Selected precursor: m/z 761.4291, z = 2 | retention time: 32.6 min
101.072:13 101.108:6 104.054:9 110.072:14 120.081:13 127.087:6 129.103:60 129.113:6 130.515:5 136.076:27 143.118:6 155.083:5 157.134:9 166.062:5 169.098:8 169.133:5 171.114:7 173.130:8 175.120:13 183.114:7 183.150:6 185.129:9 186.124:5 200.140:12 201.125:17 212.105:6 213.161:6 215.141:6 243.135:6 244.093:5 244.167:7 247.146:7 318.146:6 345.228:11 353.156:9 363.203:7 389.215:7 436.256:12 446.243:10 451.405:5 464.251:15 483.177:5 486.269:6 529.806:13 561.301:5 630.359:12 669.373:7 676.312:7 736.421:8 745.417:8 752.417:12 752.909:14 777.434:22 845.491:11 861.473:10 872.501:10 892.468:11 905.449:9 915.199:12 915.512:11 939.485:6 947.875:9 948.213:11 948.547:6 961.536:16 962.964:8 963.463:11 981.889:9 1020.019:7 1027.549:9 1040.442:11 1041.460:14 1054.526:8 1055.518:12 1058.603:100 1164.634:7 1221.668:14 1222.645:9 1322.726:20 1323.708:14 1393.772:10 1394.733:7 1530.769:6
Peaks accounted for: {"175.120": "y1", "345.228": "y3", "630.359": "y6", "777.434": "y7", "389.215": "y7++", "961.536": "y9", "1058.603": "y10", "529.806": "y10++", "1221.668": "y11", "1322.726": "y12", "1393.772": "y13", "200.140": "b2", "464.251": "b4", "561.301": "b5", "745.417": "b7", "872.501": "y8-H2O", "183.114": "b2-NH3", "446.243": "b4-H2O", "101.108": "a1", "436.256": "a4", "752.417": "precursor-H2O++", "752.909": "precursor-NH3++", "143.118": "internal GL-CO", "157.134": "internal AL-CO", "169.098": "internal PA", "171.114": "internal GL", "185.129": "internal AL", "120.081": "imm(F)", "129.113": "imm(R)", "136.076": "imm(Y)"}
Peptide call: KATYPALFGLDVAR, 0.99
PTMs: none
Formula: C71H112N18O19
Backbone bonds with an ion: 9 of 13
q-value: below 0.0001
Precursor neutral mass: 1520.844 Da
Stretches of unproven order: A6-L7, G9-D11, V12-A13

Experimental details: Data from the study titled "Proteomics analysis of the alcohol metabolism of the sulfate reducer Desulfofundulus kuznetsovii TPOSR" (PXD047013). Organism: Desulfofundulus sp. TPOSR. Recorded for this sample: strain: TPOSR (DSM 110707); genome: GCF_011393055.1; material: cells; treatment: lactate (20 mM) as electron donor; time: mid-exponential phase. The protease used was trypsin. Fragment spectra were generated by HCD and measured on Orbitrap Exploris 480.